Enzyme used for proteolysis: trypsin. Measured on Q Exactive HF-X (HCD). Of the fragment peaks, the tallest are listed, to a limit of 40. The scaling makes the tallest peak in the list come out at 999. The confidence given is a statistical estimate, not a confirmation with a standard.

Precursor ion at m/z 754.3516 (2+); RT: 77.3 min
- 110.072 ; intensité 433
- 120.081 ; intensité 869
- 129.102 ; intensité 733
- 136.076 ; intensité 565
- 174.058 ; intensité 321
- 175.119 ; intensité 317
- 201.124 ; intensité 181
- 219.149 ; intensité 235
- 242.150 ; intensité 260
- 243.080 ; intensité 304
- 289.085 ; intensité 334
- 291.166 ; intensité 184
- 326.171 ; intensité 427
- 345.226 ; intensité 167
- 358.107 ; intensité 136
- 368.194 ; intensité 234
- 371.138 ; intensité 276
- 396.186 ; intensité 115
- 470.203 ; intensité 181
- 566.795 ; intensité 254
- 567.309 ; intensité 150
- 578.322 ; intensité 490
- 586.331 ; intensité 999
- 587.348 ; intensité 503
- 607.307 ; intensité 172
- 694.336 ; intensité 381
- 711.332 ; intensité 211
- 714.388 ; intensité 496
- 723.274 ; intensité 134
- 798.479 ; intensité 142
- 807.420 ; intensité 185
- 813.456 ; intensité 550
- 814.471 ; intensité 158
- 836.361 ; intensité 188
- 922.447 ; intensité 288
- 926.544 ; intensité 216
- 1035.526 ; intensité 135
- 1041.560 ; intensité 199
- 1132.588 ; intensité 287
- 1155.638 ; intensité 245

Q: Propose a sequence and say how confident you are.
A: (+42.01)-MDSPLDLSSSAASGK
Conf.: 99%
Runners-up: none

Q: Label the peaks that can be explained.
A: 291.166: y3; 607.307: y7; 694.336: y8; 807.420: y9; 922.447: y10; 1035.526: y11; 1132.588: y12; 566.795: y12 2+; 174.058: b1; 289.085: b2; 129.102: y1-H2O; 358.107: b3-H2O; 326.171: int(PLD)

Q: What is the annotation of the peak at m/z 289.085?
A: The ion at m/z 289.085 is b2, corresponding to the first 2 residues (MD), charge 1+.